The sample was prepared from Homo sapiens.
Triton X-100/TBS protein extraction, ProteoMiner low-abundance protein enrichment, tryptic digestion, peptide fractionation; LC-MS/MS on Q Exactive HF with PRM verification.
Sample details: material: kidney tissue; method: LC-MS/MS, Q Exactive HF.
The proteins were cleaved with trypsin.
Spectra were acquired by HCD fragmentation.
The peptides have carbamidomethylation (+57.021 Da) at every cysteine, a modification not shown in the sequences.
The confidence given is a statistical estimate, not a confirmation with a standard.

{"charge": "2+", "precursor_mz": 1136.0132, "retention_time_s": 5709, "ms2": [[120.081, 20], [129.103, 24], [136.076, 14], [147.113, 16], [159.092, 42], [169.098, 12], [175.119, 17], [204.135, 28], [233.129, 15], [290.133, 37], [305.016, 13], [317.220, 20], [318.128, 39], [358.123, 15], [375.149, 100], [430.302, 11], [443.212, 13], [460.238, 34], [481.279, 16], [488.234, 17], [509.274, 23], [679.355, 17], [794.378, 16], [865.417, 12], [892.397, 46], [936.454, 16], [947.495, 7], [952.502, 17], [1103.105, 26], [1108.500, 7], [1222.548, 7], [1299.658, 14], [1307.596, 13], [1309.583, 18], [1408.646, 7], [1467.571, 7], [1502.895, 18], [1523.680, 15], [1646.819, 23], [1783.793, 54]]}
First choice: WMGLPYSECSWEDEALIGK
ID confidence: 99%
PTMs: only the fixed ones
Monoisotopic mass: 2270.0024 Da
Error: +4.2 ppm
Intensity explained: 59%
Backbone bonds with an ion: 9 of 18
Protein match: Chromodomain-helicase-DNA-binding protein 2 (CHD2, O14647)
Location: 417-435
Protein's organism: Homo sapiens
Order not fixed by the main ion series: W1-M2, P5-Y6, S7-E8, C9-A15
Marked peaks: [(147.113, "y1"), (204.135, "y2"), (317.220, "y3"), (430.302, "y4"), (1307.596, "y11"), (1523.680, "y13"), (1783.793, "y15"), (892.397, "y15²⁺"), (318.128, "b2"), (375.149, "b3"), (488.234, "b4"), (129.103, "y1-H2O"), (290.133, "a2"), (460.238, "a4"), (136.076, "Y immonium"), (159.092, "W immonium")]